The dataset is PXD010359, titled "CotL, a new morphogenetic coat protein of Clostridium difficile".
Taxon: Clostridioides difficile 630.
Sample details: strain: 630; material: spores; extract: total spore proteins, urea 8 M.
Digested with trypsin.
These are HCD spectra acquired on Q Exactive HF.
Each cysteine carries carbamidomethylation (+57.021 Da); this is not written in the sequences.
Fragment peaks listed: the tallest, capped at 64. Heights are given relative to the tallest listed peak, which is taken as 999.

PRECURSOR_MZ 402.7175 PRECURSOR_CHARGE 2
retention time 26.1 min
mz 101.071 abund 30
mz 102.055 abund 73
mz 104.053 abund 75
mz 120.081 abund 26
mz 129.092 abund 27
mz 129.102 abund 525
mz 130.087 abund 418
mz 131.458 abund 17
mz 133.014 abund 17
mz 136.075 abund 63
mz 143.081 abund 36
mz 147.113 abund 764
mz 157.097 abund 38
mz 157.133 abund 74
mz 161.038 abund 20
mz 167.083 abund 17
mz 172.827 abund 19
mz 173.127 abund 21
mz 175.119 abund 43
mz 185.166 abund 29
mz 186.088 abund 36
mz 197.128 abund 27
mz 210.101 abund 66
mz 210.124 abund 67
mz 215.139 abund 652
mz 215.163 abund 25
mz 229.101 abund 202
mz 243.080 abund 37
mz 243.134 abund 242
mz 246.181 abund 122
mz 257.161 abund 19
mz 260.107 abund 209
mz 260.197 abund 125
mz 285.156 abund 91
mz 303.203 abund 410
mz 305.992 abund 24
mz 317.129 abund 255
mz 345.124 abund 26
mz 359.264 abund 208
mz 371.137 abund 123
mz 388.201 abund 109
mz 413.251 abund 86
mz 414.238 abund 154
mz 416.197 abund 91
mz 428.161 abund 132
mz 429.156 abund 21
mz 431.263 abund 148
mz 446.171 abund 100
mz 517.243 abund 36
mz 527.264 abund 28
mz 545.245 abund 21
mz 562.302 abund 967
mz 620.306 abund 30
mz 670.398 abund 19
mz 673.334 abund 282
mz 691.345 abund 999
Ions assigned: 147.113 y1, 246.181 y2, 303.203 y3, 431.263 y4, 562.302 y5, 691.345 y6, 243.134 b2, 129.102 y1-H2O, 130.087 y1-NH3, 413.251 y4-H2O, 414.238 y4-NH3, 673.334 y6-H2O, 215.139 a2, 157.097 int GV, 186.088 int QG, 260.107 int MQ, 285.156 int QGV, 317.129 int MQG, 416.197 int MQGV, 446.171 int EMQG, 101.071 imm(Q), 102.055 imm(E), 104.053 imm(M)
Rank 1: IEMQGVK
Estimated confidence: 0.99
PTMs: none; Molecular formula: C34H61N9O11S; Monoisotopic mass: 803.4211 Da; Share of listed intensity explained: 79%; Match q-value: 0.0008; Protein's organism: Clostridioides difficile; Observed mass: 803.420 Da; Order taken from the database: none